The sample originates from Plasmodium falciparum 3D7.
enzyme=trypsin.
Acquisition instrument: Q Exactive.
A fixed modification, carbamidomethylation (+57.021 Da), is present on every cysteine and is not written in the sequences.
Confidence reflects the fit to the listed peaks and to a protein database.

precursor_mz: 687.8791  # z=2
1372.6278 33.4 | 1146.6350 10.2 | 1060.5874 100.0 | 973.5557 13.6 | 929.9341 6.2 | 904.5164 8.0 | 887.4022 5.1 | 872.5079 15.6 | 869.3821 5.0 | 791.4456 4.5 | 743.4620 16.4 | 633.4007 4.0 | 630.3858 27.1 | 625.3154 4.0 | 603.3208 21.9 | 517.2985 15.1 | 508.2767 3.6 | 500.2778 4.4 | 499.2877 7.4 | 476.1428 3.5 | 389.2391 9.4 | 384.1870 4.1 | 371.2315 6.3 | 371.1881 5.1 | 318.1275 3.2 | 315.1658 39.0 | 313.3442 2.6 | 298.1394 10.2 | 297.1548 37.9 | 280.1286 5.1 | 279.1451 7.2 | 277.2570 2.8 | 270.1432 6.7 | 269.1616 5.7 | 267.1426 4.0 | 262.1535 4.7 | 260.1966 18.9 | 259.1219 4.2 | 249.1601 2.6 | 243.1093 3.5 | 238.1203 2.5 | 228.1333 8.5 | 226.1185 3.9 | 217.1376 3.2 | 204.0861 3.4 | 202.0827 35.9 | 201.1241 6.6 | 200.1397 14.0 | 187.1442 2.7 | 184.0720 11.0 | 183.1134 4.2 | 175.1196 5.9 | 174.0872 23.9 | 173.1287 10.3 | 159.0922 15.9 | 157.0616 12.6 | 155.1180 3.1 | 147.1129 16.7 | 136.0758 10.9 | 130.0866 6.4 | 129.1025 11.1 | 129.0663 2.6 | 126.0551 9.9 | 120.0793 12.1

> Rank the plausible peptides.
NSISTELLQEIK (0.99)

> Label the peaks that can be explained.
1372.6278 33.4 n/a | 1146.6350 10.2 n/a | 1060.5874 100.0 y9 | 973.5557 13.6 y8 | 929.9341 6.2 n/a | 904.5164 8.0 n/a | 887.4022 5.1 n/a | 872.5079 15.6 y7 | 869.3821 5.0 n/a | 791.4456 4.5 n/a | 743.4620 16.4 y6 | 633.4007 4.0 n/a | 630.3858 27.1 y5 | 625.3154 4.0 n/a | 603.3208 21.9 n/a | 517.2985 15.1 y4 | 508.2767 3.6 n/a | 500.2778 4.4 n/a | 499.2877 7.4 y4-H2O | 476.1428 3.5 n/a | 389.2391 9.4 y3 | 384.1870 4.1 b4-H2O | 371.2315 6.3 y3-H2O | 371.1881 5.1 n/a | 318.1275 3.2 STE internal | 315.1658 39.0 b3 | 313.3442 2.6 n/a | 298.1394 10.2 b3-NH3 | 297.1548 37.9 b3-H2O | 280.1286 5.1 n/a | 279.1451 7.2 n/a | 277.2570 2.8 n/a | 270.1432 6.7 n/a | 269.1616 5.7 n/a | 267.1426 4.0 n/a | 262.1535 4.7 n/a | 260.1966 18.9 y2 | 259.1219 4.2 n/a | 249.1601 2.6 n/a | 243.1093 3.5 n/a | 238.1203 2.5 n/a | 228.1333 8.5 n/a | 226.1185 3.9 n/a | 217.1376 3.2 n/a | 204.0861 3.4 n/a | 202.0827 35.9 b2 | 201.1241 6.6 SI internal | 200.1397 14.0 n/a | 187.1442 2.7 n/a | 184.0720 11.0 b2-H2O | 183.1134 4.2 SI-H2O internal | 175.1196 5.9 n/a | 174.0872 23.9 a2 | 173.1287 10.3 SI-CO internal | 159.0922 15.9 n/a | 157.0616 12.6 n/a | 155.1180 3.1 n/a | 147.1129 16.7 y1 | 136.0758 10.9 n/a | 130.0866 6.4 y1-NH3 | 129.1025 11.1 y1-H2O | 129.0663 2.6 n/a | 126.0551 9.9 n/a | 120.0793 12.1 n/a

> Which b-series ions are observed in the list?
b2 and b3.

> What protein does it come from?
Autophagy-related protein 23, putative (PF3D7_1126700, Q8II97), residues 12 to 23.

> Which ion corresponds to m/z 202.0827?
m/z 202.0827 is assigned as b2, that is, the first 2 residues (NS), charge 1+.

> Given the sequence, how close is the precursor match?
Error +2.5 ppm vs. calculated m/z 687.8774.